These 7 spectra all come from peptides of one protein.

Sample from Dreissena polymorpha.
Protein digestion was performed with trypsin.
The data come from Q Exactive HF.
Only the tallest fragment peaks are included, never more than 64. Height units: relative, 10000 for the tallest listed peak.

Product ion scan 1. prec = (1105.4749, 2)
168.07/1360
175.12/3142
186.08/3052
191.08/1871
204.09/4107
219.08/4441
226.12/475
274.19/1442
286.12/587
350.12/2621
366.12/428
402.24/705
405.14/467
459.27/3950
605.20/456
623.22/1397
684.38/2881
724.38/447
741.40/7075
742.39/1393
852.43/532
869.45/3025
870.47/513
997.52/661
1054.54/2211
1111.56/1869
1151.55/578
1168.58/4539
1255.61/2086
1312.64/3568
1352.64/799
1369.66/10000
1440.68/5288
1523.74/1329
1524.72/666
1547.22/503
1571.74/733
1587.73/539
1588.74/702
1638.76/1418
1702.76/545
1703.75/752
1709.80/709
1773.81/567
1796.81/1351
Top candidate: M[Oxidation]AMSADM[Oxidation]AGGSGGGQQGPQGQVR - 95%
Explained peaks: 175.12 -> y1; 191.08 -> a2; 219.08 -> b2; 226.12 -> internal PQ; 274.19 -> y2; 286.12 -> b3-CH4SO; 350.12 -> b3; 402.24 -> y3; 405.14 -> internal MSAD; 459.27 -> y4; 605.20 -> b6-H2O; 623.22 -> b6; 684.38 -> y6; 724.38 -> y7-NH3; 741.40 -> y7; 852.43 -> y8-NH3; 869.45 -> y8; 997.52 -> y9; 1054.54 -> y10; 1111.56 -> y11; 1151.55 -> y12-NH3; 1168.58 -> y12; 1255.61 -> y13; 1312.64 -> y14; 1352.64 -> y15-NH3; 1369.66 -> y15; 1440.68 -> y16; 1523.74 -> y17-CH4SO; 1587.73 -> y17; 1588.74 -> y17 isotope; 1638.76 -> y18-CH4SO; 1702.76 -> y18; 1703.75 -> y18 isotope; 1709.80 -> y19-CH4SO; 1773.81 -> y19

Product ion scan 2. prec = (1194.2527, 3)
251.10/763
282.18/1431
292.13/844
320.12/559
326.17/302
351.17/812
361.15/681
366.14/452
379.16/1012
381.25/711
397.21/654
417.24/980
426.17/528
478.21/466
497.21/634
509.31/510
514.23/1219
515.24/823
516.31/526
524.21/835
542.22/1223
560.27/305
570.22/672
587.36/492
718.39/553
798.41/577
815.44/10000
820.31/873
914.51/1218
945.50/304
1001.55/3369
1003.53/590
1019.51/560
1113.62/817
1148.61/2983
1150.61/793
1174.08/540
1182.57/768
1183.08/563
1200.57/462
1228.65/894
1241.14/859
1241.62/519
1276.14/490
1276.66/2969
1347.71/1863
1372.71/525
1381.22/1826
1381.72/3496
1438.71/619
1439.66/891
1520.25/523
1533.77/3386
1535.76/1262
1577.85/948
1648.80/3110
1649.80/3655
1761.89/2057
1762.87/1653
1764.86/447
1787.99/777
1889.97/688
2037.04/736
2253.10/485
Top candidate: YSSGFYDPIAVQSEFKIDGEAQFSVPMAVIER - 99%
Explained peaks: 251.10 -> b2; 282.18 -> internal PIA; 292.13 -> internal SGF; 320.12 -> b3-H2O; 326.17 -> internal DPI; 379.16 -> internal SSGF; 381.25 -> internal PIAV; 397.21 -> internal DPIA; 417.24 -> y3; 426.17 -> internal FYD; 509.31 -> internal PIAVQ; 514.23 -> a5; 516.31 -> y4; 524.21 -> b5-H2O; 542.22 -> b5; 587.36 -> y5; 718.39 -> y6; 798.41 -> y7-NH3; 815.44 -> y7; 820.31 -> b7; 914.51 -> y8; 945.50 -> y17++; 1001.55 -> y9; 1148.61 -> y10; 1182.57 -> b11-H2O; 1200.57 -> b11; 1276.14 -> y23++; 1276.66 -> y11; 1347.71 -> y12; 1372.71 -> y25-NH3++; 1381.22 -> y25++; 1381.72 -> y25++ isotope; 1438.71 -> y26++; 1520.25 -> y27++; 1533.77 -> y14; 1648.80 -> y15; 1649.80 -> y15 isotope; 1761.89 -> y16; 1889.97 -> y17; 2037.04 -> y18; 2253.10 -> y20

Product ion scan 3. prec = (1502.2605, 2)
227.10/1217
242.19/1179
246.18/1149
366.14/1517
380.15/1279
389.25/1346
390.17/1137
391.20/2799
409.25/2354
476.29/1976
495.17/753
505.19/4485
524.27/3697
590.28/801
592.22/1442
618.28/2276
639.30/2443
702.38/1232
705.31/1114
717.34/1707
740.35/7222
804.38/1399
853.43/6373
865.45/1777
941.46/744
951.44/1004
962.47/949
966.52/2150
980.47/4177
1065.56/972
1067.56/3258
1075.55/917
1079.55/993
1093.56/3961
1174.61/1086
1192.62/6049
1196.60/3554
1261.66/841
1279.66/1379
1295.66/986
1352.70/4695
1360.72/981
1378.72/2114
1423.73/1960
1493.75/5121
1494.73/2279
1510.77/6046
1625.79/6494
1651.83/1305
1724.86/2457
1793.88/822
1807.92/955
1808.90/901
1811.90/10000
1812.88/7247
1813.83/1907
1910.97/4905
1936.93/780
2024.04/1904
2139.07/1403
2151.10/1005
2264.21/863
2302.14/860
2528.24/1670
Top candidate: LKFSPEYDIVSVDSAGVETIITDDYVK - 99%
Explained peaks: 227.10 -> internal PE; 242.19 -> b2; 246.18 -> y2; 389.25 -> b3; 390.17 -> internal PEY; 409.25 -> y3; 476.29 -> b4; 495.17 -> internal TDDY; 505.19 -> internal PEYD; 524.27 -> y4; 618.28 -> internal PEYDI; 639.30 -> y5; 702.38 -> b6; 717.34 -> internal PEYDIV; 740.35 -> y6; 853.43 -> y7; 865.45 -> b7; 962.47 -> b8-H2O; 966.52 -> y8; 980.47 -> b8; 1065.56 -> a9; 1067.56 -> y9; 1075.55 -> b9-H2O; 1093.56 -> b9; 1174.61 -> b10-H2O; 1192.62 -> b10; 1196.60 -> y10; 1261.66 -> b11-H2O; 1279.66 -> b11; 1295.66 -> y11; 1352.70 -> y12; 1360.72 -> b12-H2O; 1378.72 -> b12; 1423.73 -> y13; 1493.75 -> b13; 1510.77 -> y14; 1625.79 -> y15; 1651.83 -> b15; 1724.86 -> y16; 1793.88 -> y17-H2O; 1807.92 -> b17; 1811.90 -> y17; 1910.97 -> y18; 2024.04 -> y19; 2139.07 -> y20; 2151.10 -> b20; 2302.14 -> y21; 2528.24 -> y23

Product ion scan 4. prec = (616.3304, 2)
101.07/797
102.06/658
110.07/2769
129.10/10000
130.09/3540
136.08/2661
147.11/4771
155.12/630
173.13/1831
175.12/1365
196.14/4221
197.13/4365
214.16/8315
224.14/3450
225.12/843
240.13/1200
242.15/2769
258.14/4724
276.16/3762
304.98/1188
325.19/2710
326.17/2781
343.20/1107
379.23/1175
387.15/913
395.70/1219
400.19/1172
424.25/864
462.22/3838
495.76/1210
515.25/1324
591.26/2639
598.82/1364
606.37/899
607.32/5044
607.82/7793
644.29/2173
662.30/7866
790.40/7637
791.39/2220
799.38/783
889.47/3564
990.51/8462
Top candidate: QLTVKAEGEEK - 99%
Explained peaks: 101.07 -> a1; 102.06 -> immonium E; 129.10 -> y1-H2O; 130.09 -> y1-NH3; 147.11 -> y1; 214.16 -> a2; 224.14 -> b2-H2O; 225.12 -> b2-NH3; 242.15 -> b2; 258.14 -> y2-H2O; 276.16 -> y2; 325.19 -> b3-H2O; 326.17 -> b3-NH3; 343.20 -> b3; 387.15 -> internal AEGE; 395.70 -> y7++; 424.25 -> b4-H2O; 462.22 -> y4; 495.76 -> y9++; 591.26 -> y5; 607.32 -> precursor-H2O++; 607.82 -> precursor-NH3++; 644.29 -> y6-H2O; 662.30 -> y6; 790.40 -> y7; 889.47 -> y8; 990.51 -> y9

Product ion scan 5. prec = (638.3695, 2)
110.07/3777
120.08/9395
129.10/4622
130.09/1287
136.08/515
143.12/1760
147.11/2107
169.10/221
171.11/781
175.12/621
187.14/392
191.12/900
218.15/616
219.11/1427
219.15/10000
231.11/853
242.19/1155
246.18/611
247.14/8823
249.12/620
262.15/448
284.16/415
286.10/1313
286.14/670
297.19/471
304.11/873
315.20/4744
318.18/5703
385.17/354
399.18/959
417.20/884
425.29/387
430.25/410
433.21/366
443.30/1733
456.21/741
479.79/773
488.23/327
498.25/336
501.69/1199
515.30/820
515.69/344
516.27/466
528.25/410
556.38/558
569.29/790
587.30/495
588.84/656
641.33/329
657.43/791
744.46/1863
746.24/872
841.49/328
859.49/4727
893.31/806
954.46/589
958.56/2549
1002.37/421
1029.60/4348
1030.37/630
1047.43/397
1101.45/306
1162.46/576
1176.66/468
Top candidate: VFAVDSTLKPAK - 99%
Explained peaks: 120.08 -> immonium F; 129.10 -> y1-H2O; 130.09 -> y1-NH3; 143.12 -> internal AV-CO; 147.11 -> y1; 169.10 -> internal PA; 171.11 -> internal AV; 191.12 -> internal FA-CO; 218.15 -> y2; 219.11 -> internal FA; 219.15 -> a2; 242.19 -> internal LK; 247.14 -> b2; 286.10 -> internal DST-H2O; 286.14 -> internal AVD; 297.19 -> y3-H2O; 304.11 -> internal DST; 315.20 -> y3; 318.18 -> b3; 417.20 -> internal DSTL; 425.29 -> y4-H2O; 430.25 -> y8++; 433.21 -> internal FAVD; 443.30 -> y4; 479.79 -> y9++; 515.30 -> y10++; 556.38 -> y5; 588.84 -> y11++; 657.43 -> y6; 744.46 -> y7; 841.49 -> y8-H2O; 859.49 -> y8; 958.56 -> y9; 1029.60 -> y10; 1176.66 -> y11

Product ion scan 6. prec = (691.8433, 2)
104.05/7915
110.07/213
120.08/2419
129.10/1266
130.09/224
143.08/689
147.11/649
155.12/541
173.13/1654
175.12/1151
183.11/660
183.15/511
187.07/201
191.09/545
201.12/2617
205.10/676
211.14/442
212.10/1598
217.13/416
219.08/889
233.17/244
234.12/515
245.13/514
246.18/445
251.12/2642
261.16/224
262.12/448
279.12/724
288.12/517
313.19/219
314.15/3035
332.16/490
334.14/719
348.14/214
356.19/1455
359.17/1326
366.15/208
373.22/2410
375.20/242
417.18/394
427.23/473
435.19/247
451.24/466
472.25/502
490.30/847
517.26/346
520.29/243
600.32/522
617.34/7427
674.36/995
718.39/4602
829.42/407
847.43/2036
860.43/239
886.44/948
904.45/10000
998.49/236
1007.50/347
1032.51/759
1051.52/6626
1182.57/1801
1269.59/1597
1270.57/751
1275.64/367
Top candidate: LSMFGETPFPTR - 99%
Explained peaks: 104.05 -> immonium M; 120.08 -> immonium F; 173.13 -> a2; 175.12 -> y1; 183.11 -> b2-H2O; 187.07 -> internal GE; 191.09 -> internal SM-CO; 201.12 -> b2; 205.10 -> internal FG; 217.13 -> internal PF-CO; 219.08 -> internal SM; 245.13 -> internal PF; 251.12 -> internal MF-CO; 279.12 -> internal MF; 288.12 -> internal GET; 314.15 -> b3-H2O; 332.16 -> b3; 334.14 -> internal FGE; 348.14 -> internal SMF-H2O; 356.19 -> y3-NH3; 366.15 -> internal SMF; 373.22 -> y3; 435.19 -> internal FGET; 517.26 -> y9-H2O++; 520.29 -> y4; 600.32 -> y5-NH3; 617.34 -> y5; 718.39 -> y6; 829.42 -> y7-H2O; 847.43 -> y7; 886.44 -> y8-H2O; 904.45 -> y8; 1051.52 -> y9; 1182.57 -> y10; 1269.59 -> y11

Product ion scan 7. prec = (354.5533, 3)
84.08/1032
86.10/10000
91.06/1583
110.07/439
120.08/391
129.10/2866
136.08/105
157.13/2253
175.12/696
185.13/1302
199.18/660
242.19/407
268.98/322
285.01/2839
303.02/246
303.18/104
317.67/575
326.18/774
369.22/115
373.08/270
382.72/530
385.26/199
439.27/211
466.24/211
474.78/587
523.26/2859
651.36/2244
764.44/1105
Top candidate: IALLKGYQR - 99%
Explained peaks: 84.08 -> immonium K-NH3; 86.10 -> immonium L/I; 136.08 -> immonium Y; 157.13 -> a2; 175.12 -> y1; 185.13 -> b2; 242.19 -> internal LK; 303.18 -> y2; 317.67 -> y5-NH3++; 326.18 -> y5++; 382.72 -> y6++; 439.27 -> y7++; 466.24 -> y3; 474.78 -> y8++; 523.26 -> y4; 651.36 -> y5; 764.44 -> y6

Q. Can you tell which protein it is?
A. Uncharacterized protein (DPMN_108715, A0A9D4K9F4).

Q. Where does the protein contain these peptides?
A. VFAVDSTLKPAK (185-196), YSSGFYDPIAVQSEFKIDGEAQFSVPMAVIER (311-342), LSMFGETPFPTR (660-671), MAMSADMAGGSGGGQQGPQGQVR (729-751), LKFSPEYDIVSVDSAGVETIITDDYVK (849-875), QLTVKAEGEEK (920-930), IALLKGYQR (1028-1036).

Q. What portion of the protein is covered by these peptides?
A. Covered: 126 of 1146 residues = 11%.